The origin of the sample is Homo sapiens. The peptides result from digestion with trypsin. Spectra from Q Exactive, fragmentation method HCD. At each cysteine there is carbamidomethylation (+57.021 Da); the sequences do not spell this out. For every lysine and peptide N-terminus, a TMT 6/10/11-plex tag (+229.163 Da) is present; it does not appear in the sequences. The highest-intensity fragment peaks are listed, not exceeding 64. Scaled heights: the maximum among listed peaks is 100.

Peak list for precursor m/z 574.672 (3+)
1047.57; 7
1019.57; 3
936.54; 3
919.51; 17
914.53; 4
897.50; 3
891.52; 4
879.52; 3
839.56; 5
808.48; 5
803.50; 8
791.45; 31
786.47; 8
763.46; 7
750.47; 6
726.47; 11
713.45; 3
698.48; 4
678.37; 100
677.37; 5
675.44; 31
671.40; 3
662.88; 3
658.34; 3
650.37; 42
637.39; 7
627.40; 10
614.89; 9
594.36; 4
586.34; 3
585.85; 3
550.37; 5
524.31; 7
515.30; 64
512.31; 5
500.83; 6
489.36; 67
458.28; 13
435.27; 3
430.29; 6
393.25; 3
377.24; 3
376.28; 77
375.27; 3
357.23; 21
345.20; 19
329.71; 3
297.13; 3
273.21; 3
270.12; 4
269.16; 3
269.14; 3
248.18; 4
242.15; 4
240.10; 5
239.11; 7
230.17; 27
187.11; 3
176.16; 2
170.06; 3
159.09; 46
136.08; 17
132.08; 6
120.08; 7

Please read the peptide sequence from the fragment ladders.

The precursor sits at m/z 574.672 with charge 3+, so the neutral mass is 1720.994 Da.

The y-ion series, read from the C-terminus, with a start of 19.018 (water plus a proton):
y1 376.28: +357.26 = K(+229.16)
y2 489.36: +113.08 = L/I
y3 675.44: +186.08 = W
y4 803.50: +128.06 = Q
Delta (MH+ - last y): 918.50 = a stretch that the mass alone does not identify

b ladder (N-terminus first), start = proton (1.007):
b1 345.20: +344.19 = D with the terminal +229.16
b2 458.28: +113.08 = L/I
b3 515.30: +57.02 = G
b4 678.37: +163.07 = Y
b5 791.45: +113.08 = L/I
b6 919.51: +128.06 = Q
b7 1047.57: +128.06 = Q
From the last b ion to the whole peptide (MH+, less water): 656.42 = a stretch that the mass alone does not identify

Calculated mass 1720.992 Da; matched peptide DLGYLQQWLK. Note that the steps do not separate L from I.

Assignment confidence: 99%
Ions assigned: 376.28 y1, 489.36 y2, 675.44 y3, 803.50 y4, 345.20 b1, 458.28 b2, 515.30 b3, 678.37 b4, 791.45 b5, 919.51 b6, 1047.57 b7, 329.71 y3-NH3^2, 786.47 y4-NH3, 914.53 y5-NH3, 430.29 a2, 650.37 a4, 763.46 a5, 891.52 a6, 1019.57 a7, 242.15 int(LQ), 136.08 imm(Y), 159.09 imm(W), 230.17 tag ion